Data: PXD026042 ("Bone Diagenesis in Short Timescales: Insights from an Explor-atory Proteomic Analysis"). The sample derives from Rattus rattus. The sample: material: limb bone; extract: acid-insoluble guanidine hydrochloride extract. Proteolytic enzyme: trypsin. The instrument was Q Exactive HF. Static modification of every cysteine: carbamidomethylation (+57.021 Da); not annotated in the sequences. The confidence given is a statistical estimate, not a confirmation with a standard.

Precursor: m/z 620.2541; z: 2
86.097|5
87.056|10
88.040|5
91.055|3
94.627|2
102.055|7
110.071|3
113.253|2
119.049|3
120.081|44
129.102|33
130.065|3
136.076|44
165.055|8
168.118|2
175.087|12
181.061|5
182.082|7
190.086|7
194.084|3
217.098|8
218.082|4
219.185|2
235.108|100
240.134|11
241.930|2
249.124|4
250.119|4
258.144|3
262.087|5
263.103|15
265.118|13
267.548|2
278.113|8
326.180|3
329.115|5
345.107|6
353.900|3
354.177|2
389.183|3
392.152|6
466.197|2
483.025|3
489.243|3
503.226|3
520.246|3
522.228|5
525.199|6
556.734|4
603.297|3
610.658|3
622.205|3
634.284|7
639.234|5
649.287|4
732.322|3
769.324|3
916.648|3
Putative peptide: DFEKNYNM[Oxidation]Y
Confidence in the match: moderate, 65%
Alternative assignments: anything else - very low, 35%
Explained peaks:
* 87.06 = immonium N
* 88.04 = a1
* 102.06 = immonium E
* 120.08 = immonium F
* 136.08 = immonium Y
* 182.08 = y1
* 235.11 = a2
* 240.13 = int(EK-18)
* 250.12 = int(NY-28)
* 258.14 = int(EK)
* 262.09 = int(NM[Oxidation])
* 263.10 = b2
* 265.12 = y2-64
* 278.11 = int(NY)
* 329.12 = y2
* 392.15 = b3
* 520.25 = b4
* 634.28 = b5